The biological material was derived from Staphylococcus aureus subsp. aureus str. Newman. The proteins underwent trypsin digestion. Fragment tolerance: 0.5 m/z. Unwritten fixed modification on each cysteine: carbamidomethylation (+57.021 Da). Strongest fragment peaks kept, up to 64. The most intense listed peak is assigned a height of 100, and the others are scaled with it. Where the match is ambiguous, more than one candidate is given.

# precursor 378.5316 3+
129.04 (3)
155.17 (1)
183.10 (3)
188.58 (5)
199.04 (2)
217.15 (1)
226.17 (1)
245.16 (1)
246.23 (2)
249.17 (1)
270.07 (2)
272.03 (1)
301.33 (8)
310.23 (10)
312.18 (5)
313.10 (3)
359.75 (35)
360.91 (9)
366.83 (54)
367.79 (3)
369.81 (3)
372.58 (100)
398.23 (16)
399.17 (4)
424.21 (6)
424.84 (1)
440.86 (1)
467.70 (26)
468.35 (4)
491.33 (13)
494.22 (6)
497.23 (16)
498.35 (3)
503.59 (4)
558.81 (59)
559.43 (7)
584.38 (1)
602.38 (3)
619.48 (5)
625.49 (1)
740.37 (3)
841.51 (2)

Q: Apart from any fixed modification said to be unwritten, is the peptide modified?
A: Modifications to report: none.

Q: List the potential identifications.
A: QASEVQDTKK (very high)

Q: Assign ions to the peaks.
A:
ion	m/z
b2-NH3	183.10
y3 2+	188.58
y5-H2O 2+	301.33
y5 2+	310.23
y6 2+	359.75
precursor-H2O 3+	372.58
b4-H2O	398.23
y7 2+	424.21
y8 2+	467.70
y4	491.33
b5-H2O	497.23
b5-H2O isotope	498.35
y9 2+	503.59
y5-NH3	602.38
y5	619.48
b7-H2O	740.37

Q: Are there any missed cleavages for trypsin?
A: No cut occurred after K9, so the count is 1.

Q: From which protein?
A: 2,3,4,5-tetrahydropyridine-2,6-dicarboxylate N-acetyltransferase (dapH, Q9EZ10), residues 219 to 228 (other genes whose proteins hold it: 1).

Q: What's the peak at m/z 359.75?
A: m/z 359.75 corresponds to y6 2+, i.e. the last 6 residues (VQDTKK), charge 2+.

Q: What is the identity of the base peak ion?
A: mz=372.58; ion=precursor-H2O 3+; description=the whole peptide after loss of water